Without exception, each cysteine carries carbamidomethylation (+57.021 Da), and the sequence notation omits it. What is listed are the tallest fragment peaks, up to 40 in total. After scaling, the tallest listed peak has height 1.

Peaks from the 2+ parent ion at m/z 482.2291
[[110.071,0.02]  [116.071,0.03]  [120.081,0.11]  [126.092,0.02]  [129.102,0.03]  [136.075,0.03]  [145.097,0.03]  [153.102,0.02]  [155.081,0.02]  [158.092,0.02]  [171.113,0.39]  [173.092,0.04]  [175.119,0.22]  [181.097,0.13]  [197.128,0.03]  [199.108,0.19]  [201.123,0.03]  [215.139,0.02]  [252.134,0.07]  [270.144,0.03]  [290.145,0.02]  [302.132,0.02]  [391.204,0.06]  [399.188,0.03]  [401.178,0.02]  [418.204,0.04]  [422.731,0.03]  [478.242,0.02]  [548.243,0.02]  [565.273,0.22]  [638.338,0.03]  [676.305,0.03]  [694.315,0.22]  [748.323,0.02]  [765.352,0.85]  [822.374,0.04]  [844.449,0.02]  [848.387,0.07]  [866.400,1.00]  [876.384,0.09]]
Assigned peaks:
y1: 175.12
y2: 290.15
y3: 418.20
y4: 565.27
y5: 694.32
y6: 765.35
y7: 866.40
b2: 199.11
b3: 270.14
b4: 399.19
y1-NH3: 158.09
y3-NH3: 401.18
y4-NH3: 548.24
y5-H2O: 676.31
y6-NH3: 748.32
y7-H2O: 848.39
b2-H2O: 181.10
b3-H2O: 252.13
a2: 171.11
internal-TA-CO: 145.10
internal-TA-H2O: 155.08
internal-TA: 173.09
internal-TAE: 302.13
immonium F: 120.08
Best match: PTAEFQDR
Confidence: 99%
Could also be: n/a
Mods: none; Elemental formula: C41H62N12O15; Cleavages seen: 7 of 7; Cleavage: one end was not made by the enzyme

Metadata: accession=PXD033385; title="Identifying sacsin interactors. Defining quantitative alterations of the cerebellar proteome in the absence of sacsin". Organisms in this study: Homo sapiens and Mus musculus. Experimental condition: strain: C57BL/6; material: cerebellum; genotype: wild type; extract: whole tissue lysate (8 M urea); method: Orbitrap Exploris 480. Proteins were cut into peptides with trypsin. Fragmentation type: HCD.